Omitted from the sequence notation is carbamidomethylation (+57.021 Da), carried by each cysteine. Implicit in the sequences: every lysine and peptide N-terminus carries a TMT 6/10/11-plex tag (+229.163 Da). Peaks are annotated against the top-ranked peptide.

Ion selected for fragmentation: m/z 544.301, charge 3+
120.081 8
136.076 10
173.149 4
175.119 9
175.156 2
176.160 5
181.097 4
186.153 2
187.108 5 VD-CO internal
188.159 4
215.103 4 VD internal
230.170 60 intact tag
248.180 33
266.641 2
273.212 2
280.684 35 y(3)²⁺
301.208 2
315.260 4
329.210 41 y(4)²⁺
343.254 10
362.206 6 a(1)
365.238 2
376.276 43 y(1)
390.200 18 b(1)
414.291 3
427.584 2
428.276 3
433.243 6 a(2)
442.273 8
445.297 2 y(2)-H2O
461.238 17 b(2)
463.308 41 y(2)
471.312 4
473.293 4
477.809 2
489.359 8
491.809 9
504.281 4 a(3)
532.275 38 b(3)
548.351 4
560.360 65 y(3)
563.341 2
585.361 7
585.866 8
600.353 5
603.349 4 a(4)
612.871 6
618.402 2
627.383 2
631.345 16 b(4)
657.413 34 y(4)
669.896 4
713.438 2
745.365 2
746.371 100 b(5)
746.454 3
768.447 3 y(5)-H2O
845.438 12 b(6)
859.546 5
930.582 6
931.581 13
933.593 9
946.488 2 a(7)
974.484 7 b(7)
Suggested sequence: CAAVDVEPPSK
Probability: 0.99
Molecular formula: C65[13C]8H121N15[15N]2O22S; Calculated monoisotopic mass: 1629.8802 Da; Matched intensity: 71%; Cleavages seen: 10 of 10; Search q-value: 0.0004; Species: Homo sapiens; Neutral mass: 1629.881 Da

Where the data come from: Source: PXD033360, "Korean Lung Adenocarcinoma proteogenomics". The sample was prepared from Homo sapiens. The peptides result from digestion with trypsin. For these measurements the instrument was Q Exactive and fragmentation was done by HCD.